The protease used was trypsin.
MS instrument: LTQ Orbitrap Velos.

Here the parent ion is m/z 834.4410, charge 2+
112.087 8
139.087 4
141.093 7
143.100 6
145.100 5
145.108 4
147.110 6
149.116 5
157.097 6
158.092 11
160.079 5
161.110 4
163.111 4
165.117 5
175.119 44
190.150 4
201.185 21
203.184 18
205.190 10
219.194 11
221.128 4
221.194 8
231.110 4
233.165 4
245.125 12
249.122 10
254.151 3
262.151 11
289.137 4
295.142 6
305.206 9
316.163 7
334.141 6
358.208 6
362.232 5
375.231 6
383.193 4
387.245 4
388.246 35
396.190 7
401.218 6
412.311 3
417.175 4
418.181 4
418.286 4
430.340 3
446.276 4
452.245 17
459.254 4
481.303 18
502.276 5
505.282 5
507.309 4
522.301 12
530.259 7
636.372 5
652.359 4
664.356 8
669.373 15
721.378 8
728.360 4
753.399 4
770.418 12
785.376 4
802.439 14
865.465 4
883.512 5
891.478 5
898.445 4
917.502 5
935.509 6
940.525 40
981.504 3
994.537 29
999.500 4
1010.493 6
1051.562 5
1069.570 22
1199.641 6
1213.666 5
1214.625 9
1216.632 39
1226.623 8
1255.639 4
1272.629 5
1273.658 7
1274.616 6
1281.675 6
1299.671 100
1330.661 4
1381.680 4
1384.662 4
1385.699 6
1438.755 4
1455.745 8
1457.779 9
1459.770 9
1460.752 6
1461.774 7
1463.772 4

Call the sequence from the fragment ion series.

Neutral precursor mass: 1666.867 Da, from m/z 834.4410 at charge 2+.

y series, read from the C-terminus, beginning at water plus a proton (19.018):
y1 175.119: +156.101 = R
y2 262.151: +87.032 = S
y3 375.231: +113.080 = L/I
y4 522.301: +147.070 = F
y5 669.373: +147.072 = F
y6 770.418: +101.045 = T
y7 883.512: +113.094 = L/I
y8 940.525: +57.013 = G
y9 1069.570: +129.045 = E
y10 1216.632: +147.062 = F
Beyond the last y ion, up to the whole peptide (MH+): 451.24 = M(+15.99) with the terminal +304.21

From a start of one proton (1.007), the b ions read from the N-terminal end:
b1 452.245: +451.238 = M(+15.99) with the terminal +304.21
b3 728.360: +276.115 = a gap, perhaps E + F
b4 785.376: +57.016 = G
b6 999.500: +214.124 = a gap, perhaps L/I + T

Spectrum assigned to [+304.2054]-M[+15.9949]FEGLTFFLSR (calc. 1666.870 Da). These steps cannot tell L from I.

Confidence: confident
Fragment assignments:
175.119 y1
940.525 y8
1216.632 y10
1069.570 y9
452.245 b1
669.373 y5
802.439 precursor-CH4SO^2
245.125 y2-NH3
770.418 y6
522.301 y4
262.151 y2
158.092 y1-NH3
721.378 b4-CH4SO
112.087 immonium R-NH3
664.356 b3-CH4SO
396.190 int. TFF
375.231 y3
334.141 int. FEG
935.509 b6-CH4SO
358.208 y3-NH3
505.282 y4-NH3
883.512 y7
1051.562 y9-H2O
785.376 b4
728.360 b3
753.399 y6-NH3
999.500 b6
981.504 b6-H2O